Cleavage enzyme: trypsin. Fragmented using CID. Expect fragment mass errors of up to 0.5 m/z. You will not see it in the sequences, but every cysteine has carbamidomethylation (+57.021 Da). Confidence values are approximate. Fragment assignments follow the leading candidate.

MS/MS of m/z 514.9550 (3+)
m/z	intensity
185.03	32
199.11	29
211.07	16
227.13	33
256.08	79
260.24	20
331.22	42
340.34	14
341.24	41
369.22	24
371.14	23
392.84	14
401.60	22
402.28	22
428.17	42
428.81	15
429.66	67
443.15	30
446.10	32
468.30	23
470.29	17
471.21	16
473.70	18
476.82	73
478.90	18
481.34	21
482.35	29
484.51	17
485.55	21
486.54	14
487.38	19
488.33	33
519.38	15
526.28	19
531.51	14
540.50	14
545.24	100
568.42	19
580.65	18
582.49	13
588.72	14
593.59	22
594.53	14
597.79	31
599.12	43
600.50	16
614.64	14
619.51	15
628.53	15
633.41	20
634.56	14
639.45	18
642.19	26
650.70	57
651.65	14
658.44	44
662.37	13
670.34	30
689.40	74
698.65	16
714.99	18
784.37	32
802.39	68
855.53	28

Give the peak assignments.
331.22 y3 +LAK
446.10 y4 +D
545.24 y5 +V
658.44 y6 +L
670.34 b6
784.37 b7 +N
392.84 b7++
597.79 b11-H2O++
443.15 b8++ or a4

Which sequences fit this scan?
KLNDQANTLVDLAK (almost certain)

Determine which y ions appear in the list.
y3, y4, y5 and y6.

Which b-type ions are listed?
b6 and b7.